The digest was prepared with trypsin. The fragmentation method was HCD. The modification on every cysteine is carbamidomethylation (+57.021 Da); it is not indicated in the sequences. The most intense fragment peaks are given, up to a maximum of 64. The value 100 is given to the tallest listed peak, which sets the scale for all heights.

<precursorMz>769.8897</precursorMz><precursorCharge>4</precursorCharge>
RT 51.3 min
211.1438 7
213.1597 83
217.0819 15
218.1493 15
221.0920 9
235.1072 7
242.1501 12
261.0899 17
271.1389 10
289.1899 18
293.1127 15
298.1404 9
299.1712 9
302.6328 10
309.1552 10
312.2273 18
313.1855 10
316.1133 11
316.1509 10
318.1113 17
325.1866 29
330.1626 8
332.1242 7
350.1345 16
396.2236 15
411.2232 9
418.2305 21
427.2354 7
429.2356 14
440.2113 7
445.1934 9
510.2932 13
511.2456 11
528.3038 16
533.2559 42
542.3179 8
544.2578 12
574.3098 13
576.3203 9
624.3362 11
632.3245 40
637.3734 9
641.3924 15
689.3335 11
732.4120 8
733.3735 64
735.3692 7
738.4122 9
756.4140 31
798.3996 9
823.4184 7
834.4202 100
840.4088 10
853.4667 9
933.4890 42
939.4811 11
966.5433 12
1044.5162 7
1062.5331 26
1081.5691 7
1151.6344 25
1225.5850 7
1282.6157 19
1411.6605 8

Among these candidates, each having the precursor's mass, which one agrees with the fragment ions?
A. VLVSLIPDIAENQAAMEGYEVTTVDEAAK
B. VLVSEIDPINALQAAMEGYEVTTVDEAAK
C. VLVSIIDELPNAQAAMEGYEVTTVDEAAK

B - VLVSEIDPINALQAAMEGYEVTTVDEAAK.

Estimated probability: 0.99
Annotation: 211.1438 -> int PI, 213.1597 -> b2+, 217.0819 -> int SE, 218.1493 -> y2+, 221.0920 -> int GY, 242.1501 -> int LQ, 261.0899 -> int ME, 271.1389 -> int QAA, 289.1899 -> y3+, 293.1127 -> int YE, 298.1404 -> int VSE-H2O, 299.1712 -> int INA, 312.2273 -> b3+, 313.1855 -> int ALQ, 316.1133 -> int DEA, 316.1509 -> int VSE, 318.1113 -> int MEG, 325.1866 -> int PIN, 332.1242 -> int EGY-H2O, 350.1345 -> int EGY, 396.2236 -> int PINA, 418.2305 -> y4+, 429.2356 -> int LVSE, 440.2113 -> int DPIN, 445.1934 -> int SEID, 510.2932 -> b5-H2O+, 528.3038 -> b5+, 533.2559 -> y5+, 632.3245 -> y6+, 641.3924 -> b6+, 733.3735 -> y7+, 756.4140 -> b7+, 834.4202 -> y8+, 853.4667 -> b8+, 933.4890 -> y9+, 966.5433 -> b9+, 1044.5162 -> y10-H2O+, 1062.5331 -> y10+, 1151.6344 -> b11+, 1225.5850 -> y11+, 1282.6157 -> y12+, 1411.6605 -> y13+